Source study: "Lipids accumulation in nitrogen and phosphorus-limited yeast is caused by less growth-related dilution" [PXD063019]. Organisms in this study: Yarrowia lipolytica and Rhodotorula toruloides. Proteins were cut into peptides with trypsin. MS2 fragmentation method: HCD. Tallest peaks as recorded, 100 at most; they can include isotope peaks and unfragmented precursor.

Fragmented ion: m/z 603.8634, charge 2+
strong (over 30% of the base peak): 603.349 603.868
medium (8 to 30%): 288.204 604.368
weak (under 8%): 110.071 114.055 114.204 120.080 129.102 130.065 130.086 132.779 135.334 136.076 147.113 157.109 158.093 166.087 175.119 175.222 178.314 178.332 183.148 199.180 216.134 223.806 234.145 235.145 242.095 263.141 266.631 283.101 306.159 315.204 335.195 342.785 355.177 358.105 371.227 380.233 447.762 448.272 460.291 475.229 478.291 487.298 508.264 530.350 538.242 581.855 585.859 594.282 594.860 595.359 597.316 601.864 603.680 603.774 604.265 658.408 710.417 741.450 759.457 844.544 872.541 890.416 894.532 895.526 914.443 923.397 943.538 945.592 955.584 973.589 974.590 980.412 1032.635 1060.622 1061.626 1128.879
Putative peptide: RLIFQTITSK
Posterior probability: 99%
Modifications: none; Chemical formula: C55H95N15O15; Calculated monoisotopic mass: 1205.7132 Da; Precursor mass error: -0.8 ppm; Intensity explained: 62%
Fragment annotation: 603.87 = prec²⁺, 604.37 = prec²⁺ iso1, 872.54 = b7, 973.59 = b8, 594.86 = prec-H2O²⁺, 234.15 = y2, 759.46 = b6, 335.20 = y3, 1060.62 = b9, 595.36 = prec-H2O²⁺ iso1, 147.11 = y1, 129.10 = y1-H2O, 844.54 = a7, 487.30 = b8²⁺, 658.41 = b5, 130.09 = y1-NH3, 216.13 = y2-H2O, 380.23 = b6²⁺, 955.58 = b8-H2O, 371.23 = b6-H2O²⁺, 945.59 = a8, 120.08 = Imm-F, 478.29 = b8-H2O²⁺, 974.59 = b8 iso1, 1061.63 = b9 iso1, 741.45 = b6-H2O, 530.35 = b4